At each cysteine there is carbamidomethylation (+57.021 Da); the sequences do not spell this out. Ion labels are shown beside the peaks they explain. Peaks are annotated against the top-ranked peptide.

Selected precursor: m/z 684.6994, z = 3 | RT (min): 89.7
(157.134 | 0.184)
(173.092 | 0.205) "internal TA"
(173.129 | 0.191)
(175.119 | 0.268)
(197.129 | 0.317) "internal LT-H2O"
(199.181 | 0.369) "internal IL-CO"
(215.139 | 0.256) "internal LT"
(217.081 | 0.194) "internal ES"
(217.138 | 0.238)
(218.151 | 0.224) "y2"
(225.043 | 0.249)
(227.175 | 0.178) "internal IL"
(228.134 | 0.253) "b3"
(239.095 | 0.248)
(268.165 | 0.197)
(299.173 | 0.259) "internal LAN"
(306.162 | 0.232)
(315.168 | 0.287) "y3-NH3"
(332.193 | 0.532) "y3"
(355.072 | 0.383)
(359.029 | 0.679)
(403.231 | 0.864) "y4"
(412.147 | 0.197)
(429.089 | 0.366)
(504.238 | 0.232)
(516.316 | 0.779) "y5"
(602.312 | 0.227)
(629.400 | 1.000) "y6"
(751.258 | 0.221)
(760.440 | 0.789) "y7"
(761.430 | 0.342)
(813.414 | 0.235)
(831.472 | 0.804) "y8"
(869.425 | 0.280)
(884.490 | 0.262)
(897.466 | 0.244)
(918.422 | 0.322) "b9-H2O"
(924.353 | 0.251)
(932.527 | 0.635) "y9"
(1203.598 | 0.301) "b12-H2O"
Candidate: LGGESYTVEALTAMILANAK - fairly confident
Modifications: none
Elemental formula: C90H150N22O30S
Monoisotopic mass: 2051.0609 Da
Mass error: +7.5 ppm
Share of listed intensity explained: 60%
Observed mass: 2051.076 Da
Stretches of unproven order: L1-G3, E4-L11, A19-K20

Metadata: The digestion used trypsin. Fragmented using HCD.